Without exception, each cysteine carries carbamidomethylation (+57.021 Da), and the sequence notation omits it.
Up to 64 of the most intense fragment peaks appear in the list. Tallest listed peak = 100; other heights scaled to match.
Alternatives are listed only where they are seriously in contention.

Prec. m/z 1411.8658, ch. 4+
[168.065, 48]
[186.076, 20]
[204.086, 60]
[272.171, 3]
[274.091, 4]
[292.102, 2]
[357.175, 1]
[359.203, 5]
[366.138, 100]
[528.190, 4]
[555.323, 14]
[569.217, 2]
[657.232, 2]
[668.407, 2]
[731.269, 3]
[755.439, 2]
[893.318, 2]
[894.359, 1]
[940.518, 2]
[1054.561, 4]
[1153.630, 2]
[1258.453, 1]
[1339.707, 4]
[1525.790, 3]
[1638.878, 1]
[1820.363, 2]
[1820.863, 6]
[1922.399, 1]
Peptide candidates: no reliable match
Observed mass: 5643.434 Da

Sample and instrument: The peptides come from proteins digested with trypsin. Fragmentation by HCD.